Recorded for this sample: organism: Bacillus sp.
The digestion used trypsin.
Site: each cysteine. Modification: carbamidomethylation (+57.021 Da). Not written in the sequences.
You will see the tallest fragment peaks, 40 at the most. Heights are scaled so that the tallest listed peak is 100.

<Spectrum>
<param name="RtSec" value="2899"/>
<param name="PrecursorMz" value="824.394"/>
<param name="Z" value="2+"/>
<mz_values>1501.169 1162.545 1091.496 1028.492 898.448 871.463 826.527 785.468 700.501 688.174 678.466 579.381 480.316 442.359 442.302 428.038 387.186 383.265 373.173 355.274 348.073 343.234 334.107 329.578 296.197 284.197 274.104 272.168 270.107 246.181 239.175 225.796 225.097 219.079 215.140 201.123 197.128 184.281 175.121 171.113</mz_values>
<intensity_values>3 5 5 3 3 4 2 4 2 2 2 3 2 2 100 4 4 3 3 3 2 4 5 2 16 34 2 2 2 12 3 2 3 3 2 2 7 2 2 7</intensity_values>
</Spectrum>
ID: AVSDLAEEVDM(ox)EPVK, 0.90
Modifications: oxidation on M11 | Calculated monoisotopic mass: 1646.7709 Da | Matched intensity: 12% | Measured neutral mass: 1646.773 Da
Marked peaks: {"171.113": "b2", "246.181": "y2", "343.234": "y3", "373.173": "b4", "898.448": "y8-CH4SO", "1091.496": "y9"}